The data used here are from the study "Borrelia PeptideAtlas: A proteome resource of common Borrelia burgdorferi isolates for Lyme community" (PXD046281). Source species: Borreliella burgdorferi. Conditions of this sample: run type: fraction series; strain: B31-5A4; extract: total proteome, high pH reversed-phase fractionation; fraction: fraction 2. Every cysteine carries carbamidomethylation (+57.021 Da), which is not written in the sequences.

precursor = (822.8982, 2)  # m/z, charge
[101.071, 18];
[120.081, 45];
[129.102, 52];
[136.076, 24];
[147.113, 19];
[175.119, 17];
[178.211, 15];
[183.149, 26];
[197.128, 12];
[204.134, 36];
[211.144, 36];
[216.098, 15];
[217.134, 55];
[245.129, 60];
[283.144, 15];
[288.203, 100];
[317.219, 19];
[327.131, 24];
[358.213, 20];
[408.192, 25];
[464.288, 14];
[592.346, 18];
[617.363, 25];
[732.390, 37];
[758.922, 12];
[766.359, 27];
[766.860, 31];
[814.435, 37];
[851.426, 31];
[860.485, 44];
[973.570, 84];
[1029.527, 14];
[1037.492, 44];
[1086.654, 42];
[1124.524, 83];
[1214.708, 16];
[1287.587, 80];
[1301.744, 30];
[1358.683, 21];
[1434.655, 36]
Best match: IPFYSGESGN(+0.98)QFLGK
Confidence: very strong, 98%
Monoisotopic mass: 1643.7831 Da
Observed mass: 1643.782 Da
Interpreted peaks: 147.113 = y1+ | 204.134 = y2+ | 317.219 = y3+ | 464.288 = y4+ | 592.346 = y5+ | 851.426 = y8+ | 1037.492 = y10+ | 1124.524 = y11+ | 1287.587 = y12+ | 1434.655 = y13+ | 766.359 = y14++ | 211.144 = b2+ | 358.213 = b3+ | 129.102 = y1-H2O+ | 183.149 = a2+ | 217.134 = internal-PF-CO | 245.129 = internal-PF | 408.192 = internal-PFY | 101.071 = immonium Q | 120.081 = immonium F | 136.076 = immonium Y | 766.860 = y14++ 13C